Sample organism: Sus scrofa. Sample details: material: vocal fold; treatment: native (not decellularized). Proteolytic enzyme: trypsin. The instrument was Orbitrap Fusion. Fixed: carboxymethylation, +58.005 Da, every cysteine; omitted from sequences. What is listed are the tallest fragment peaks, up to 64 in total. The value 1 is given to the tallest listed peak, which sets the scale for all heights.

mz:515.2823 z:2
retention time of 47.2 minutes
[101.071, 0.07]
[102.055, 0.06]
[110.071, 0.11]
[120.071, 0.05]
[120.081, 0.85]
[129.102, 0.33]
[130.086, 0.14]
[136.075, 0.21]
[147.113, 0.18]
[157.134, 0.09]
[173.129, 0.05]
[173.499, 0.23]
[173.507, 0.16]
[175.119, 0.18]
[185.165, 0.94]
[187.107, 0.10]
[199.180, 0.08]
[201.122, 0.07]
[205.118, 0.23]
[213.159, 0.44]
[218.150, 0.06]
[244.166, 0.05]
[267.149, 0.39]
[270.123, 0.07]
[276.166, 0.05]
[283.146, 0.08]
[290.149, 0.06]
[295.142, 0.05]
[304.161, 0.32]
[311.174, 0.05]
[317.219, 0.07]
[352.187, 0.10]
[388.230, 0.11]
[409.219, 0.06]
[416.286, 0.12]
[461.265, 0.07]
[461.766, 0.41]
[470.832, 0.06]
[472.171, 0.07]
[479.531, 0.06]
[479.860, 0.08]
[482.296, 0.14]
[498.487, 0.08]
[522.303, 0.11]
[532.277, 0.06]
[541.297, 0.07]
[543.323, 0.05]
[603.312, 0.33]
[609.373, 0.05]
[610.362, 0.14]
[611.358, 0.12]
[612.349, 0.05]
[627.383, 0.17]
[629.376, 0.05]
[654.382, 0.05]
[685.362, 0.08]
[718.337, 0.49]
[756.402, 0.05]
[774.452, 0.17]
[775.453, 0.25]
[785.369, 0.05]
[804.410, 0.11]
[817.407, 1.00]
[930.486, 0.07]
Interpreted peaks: 102.055: imm E; 175.119: y(1); 185.165: a(2); 213.159: b(2); 304.161: y(2); 532.277: y(4); 603.312: y(5); 718.337: y(6); 817.407: y(7); 930.486: y(8)
Candidate peptides:
  VIVDALDER, 99%
Formula: C44H76N12O16 | Mass error: -0.2 ppm | Matched intensity: 36% | Bond coverage: 7 of 8 | Neutral mass: 1028.550 Da | Order not shown by the fragments: L6-D7